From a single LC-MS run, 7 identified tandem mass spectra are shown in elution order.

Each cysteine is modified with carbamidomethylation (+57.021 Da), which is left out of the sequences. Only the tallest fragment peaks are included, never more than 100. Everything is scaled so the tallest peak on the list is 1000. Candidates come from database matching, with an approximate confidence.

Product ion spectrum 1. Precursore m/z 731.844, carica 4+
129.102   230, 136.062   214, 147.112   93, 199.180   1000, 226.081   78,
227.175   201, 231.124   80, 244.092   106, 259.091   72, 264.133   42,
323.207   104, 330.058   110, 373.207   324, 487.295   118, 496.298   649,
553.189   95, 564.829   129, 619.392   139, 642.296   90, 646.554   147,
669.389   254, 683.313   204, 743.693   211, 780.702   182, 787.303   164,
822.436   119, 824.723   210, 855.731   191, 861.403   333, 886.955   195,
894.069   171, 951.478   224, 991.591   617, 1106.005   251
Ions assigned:
y1	147.112
y3	373.207
y6	669.389
y9	991.591
y9^2	496.298
y10^2	564.829
y14^2	822.436
y15^2	886.955
y16^2	951.478
b2	227.175
y1-H2O	129.102
y9-H2O^2	487.295
a2	199.180
int QD	244.092
int EE	259.091
int PPK	323.207
int PPKPAK	619.392
Best candidate: LIQDQS(+79.97)EEEEEEEKHPPKPAKPEK [highly likely, 90%]

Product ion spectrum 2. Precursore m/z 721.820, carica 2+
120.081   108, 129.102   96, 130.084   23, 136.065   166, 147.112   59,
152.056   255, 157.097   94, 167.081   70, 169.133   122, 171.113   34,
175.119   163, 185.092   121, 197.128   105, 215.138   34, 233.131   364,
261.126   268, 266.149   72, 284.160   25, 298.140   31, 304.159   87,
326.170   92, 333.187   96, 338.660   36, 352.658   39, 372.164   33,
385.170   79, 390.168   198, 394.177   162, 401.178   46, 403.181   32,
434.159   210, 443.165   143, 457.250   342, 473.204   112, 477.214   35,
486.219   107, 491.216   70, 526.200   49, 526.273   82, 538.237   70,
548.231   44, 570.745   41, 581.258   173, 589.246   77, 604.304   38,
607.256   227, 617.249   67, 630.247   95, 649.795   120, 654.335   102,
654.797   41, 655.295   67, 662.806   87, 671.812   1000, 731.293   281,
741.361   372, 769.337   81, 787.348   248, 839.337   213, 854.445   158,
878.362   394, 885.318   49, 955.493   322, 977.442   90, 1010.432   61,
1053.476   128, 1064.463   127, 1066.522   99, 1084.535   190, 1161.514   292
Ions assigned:
y1	175.119
y4	457.250
y7	839.337
y9	1053.476
b2	261.126
b3	390.168
b4	491.216
b5	604.304
y5-H3PO4	526.273
y6-H3PO4	654.335
y7-H3PO4	741.361
y8-H3PO4	854.445
y9-H3PO4	955.493
y10-H3PO4	1084.535
b2-CH4SO	197.128
b3-CH4SO	326.170
b4-H2O	473.204
a2	233.131
Best candidate: M(+15.99)LETLSQS(+79.97)PQGR [almost certain, 99%]

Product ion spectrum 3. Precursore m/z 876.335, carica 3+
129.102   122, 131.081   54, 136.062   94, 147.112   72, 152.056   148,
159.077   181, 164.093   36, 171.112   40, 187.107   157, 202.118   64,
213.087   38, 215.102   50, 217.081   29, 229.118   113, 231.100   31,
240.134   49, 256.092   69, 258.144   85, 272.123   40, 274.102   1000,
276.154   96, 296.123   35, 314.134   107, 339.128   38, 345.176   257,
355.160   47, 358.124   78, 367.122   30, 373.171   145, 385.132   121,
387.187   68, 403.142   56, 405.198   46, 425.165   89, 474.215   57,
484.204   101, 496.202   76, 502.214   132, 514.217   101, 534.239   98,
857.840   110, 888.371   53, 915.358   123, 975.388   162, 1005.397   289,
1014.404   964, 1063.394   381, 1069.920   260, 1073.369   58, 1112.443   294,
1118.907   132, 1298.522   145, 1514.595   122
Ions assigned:
y1	147.112
y2	276.154
y3	405.198
y4	534.239
y8	1073.369
y17^2	1063.394
b2	159.077
b3	274.102
b4	373.171
b5	502.214
y1-H2O	129.102
y2-H2O	258.144
y3-H2O	387.187
y8-H3PO4	975.388
y9-H3PO4	1112.443
y10-H3PO4	1298.522
y12-H3PO4	1514.595
y14-H3PO4^2	857.840
y15-H3PO4^2	915.358
y17-H3PO4^2	1014.404
y18-H2O^2	1118.907
b3-H2O	256.092
b4-H2O	355.160
b5-H2O	484.204
a2	131.081
a4	345.176
a5	474.215
int DV-CO	187.107
int DV	215.102
int TD	217.081
int VE	229.118
int GDV	272.123
int PTD-H2O	296.123
int PTD	314.134
int DAES	403.142
int PTDAE	514.217
Best candidate: TGDVEPTDAESEWHS(+79.97)ENEEEEK [almost certain, 99%]

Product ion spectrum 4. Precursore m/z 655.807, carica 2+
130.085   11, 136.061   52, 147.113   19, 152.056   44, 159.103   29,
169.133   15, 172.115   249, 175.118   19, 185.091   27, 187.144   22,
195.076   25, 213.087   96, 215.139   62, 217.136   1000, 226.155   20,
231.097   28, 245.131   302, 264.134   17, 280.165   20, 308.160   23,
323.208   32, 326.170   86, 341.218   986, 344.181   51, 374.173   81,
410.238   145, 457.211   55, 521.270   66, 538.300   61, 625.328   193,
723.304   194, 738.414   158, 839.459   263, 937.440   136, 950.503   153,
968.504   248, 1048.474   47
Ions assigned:
y1	147.113
y3	341.218
y6	723.304
y8	937.440
b2	245.131
b3	374.173
y1-NH3	130.085
y2-H2O	226.155
y3-H2O	323.208
y4-H3PO4	410.238
y5-H3PO4	538.300
y6-H3PO4	625.328
y7-H3PO4	738.414
y8-H3PO4	839.459
y9-H3PO4	968.504
y9-H2O	1048.474
b4-H2O	457.211
a2	217.136
int TL-CO	187.144
int ET-H2O	213.087
int TL	215.139
int ET	231.097
int LET-H2O	326.170
int LET	344.181
Best candidate: MLETLSQS(+79.97)PPK [almost certain, 98%]

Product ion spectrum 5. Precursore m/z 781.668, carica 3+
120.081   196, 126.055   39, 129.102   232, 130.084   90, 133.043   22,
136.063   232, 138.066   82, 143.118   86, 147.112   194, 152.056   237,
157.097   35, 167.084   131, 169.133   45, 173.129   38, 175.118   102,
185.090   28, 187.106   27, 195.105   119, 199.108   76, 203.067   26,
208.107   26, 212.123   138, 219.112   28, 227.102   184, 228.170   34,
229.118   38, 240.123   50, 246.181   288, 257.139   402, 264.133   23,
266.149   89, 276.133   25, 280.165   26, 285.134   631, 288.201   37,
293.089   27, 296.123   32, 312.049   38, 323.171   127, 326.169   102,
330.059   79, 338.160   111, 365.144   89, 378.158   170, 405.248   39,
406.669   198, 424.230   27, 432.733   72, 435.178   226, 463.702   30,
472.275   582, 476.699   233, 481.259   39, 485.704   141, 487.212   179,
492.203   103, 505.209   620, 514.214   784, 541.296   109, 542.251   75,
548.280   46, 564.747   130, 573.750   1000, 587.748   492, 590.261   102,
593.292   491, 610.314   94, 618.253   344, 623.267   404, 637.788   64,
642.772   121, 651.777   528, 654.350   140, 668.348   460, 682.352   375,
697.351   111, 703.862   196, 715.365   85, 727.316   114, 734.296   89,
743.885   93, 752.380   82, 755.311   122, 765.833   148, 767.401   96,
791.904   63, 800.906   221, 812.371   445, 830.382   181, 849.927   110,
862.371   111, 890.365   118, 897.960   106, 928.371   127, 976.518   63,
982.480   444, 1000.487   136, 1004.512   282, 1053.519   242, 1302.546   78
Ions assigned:
y1	147.112
y2	246.181
y4	472.275
y8	928.371
b2	285.134
b4	487.212
b5	618.253
b6	755.311
b6^2	378.158
b7^2	406.669
b8^2	435.178
b9^2	485.704
b10^2	514.214
b11^2	587.748
b12^2	623.267
b13	1302.546
b13^2	651.777
b15^2	765.833
y1-H2O	129.102
y1-NH3	130.084
y2-H2O	228.170
y5-H3PO4	541.296
y7-H3PO4	715.365
y8-H3PO4	830.382
y10-H3PO4	1000.487
b3-H2O	338.160
b9-H2O^2	476.699
b10-H2O^2	505.209
b13-H2O^2	642.772
a2	257.139
a6	727.316
int PE-CO	199.108
int DS	203.067
int FA	219.112
int PE	227.102
int ID	229.118
int GFA	276.133
int PEV	326.169
immonium F	120.081
Best candidate: HFAMMHGGTGFAGIDSSS(+79.97)PEVK [highly likely, 85%] or HFAMMHGGTGFAGIDS(+79.97)SSPEVK [less likely, 10%] or HFAMMHGGTGFAGIDSS(+79.97)SPEVK [less likely, 5%]

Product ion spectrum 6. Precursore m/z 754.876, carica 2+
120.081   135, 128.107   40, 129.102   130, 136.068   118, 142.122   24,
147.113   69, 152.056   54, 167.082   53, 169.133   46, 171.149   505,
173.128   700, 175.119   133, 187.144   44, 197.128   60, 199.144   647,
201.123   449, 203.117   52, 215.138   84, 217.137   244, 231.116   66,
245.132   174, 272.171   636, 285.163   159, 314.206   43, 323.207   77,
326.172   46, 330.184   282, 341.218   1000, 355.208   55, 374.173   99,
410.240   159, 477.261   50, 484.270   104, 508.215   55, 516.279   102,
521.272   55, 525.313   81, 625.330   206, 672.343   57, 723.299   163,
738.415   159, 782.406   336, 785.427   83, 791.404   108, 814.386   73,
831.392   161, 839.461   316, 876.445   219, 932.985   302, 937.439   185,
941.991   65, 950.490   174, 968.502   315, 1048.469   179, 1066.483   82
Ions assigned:
y1	147.113
y3	341.218
y4	508.215
y8	937.439
y9	1066.483
b2	199.144
b3	330.184
y1-H2O	129.102
y3-H2O	323.207
y4-H3PO4	410.240
y6-H3PO4	625.330
y7-H3PO4	738.415
y8-H3PO4	839.461
y9-H3PO4	968.502
y9-H2O	1048.469
a2	171.149
int LS-CO	173.128
int TL-CO	187.144
int TL-H2O	197.128
int LS	201.123
int TL	215.138
int ML-CO	217.137
int VM	231.116
int ML	245.132
int MLE	374.173
Best candidate: VVMLETLSQS(+79.97)PPK [almost certain, 99%]

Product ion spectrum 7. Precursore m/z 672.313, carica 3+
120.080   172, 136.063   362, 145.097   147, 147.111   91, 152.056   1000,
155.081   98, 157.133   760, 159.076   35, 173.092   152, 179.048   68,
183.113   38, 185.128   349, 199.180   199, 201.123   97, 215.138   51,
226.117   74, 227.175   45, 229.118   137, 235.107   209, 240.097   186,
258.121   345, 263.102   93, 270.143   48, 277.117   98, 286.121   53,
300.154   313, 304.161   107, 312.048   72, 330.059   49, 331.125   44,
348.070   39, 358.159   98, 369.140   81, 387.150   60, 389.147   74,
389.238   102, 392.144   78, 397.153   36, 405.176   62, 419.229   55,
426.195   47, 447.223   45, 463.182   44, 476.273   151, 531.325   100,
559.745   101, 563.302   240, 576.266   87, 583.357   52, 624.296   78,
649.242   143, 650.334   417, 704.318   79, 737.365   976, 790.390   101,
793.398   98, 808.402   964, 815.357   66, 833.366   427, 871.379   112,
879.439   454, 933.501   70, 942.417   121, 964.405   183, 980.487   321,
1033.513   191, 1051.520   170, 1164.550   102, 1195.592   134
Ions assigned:
y1	147.111
y3	389.238
y4	476.273
y5	563.302
y6	650.334
y7	737.365
y8	808.402
y9	879.439
y10	980.487
y11	1051.520
b2	185.128
b3	300.154
b4	447.223
b5	576.266
b6	704.318
b7	833.366
b8	964.405
y8-H2O	790.390
y11-H2O	1033.513
y12-H2O	1164.550
b7-H2O	815.357
a2	157.133
a4	419.229
int AT-CO	145.097
int AT-H2O	155.081
int AS	159.076
int AT	173.092
int SL-H2O	183.113
int SL	201.123
int LD	229.118
int DF-CO	235.107
int DF	263.102
int FE	277.117
int EQE-H2O	369.140
int EQE	387.150
int QEM	389.147
int DFE	392.144
int FEQ	405.176
immonium F	120.080
Best candidate: ALDFEQEMATAASSSSLEK [almost certain, 99%]

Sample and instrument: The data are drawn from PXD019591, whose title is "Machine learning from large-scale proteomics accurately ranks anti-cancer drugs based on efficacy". Sampled organism(s): Homo sapiens. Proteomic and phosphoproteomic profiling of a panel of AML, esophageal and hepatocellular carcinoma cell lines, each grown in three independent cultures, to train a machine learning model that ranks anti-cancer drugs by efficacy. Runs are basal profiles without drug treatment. Experimental condition: material: cancer cell line. enzyme=trypsin. Analysis was carried out on Q Exactive Plus.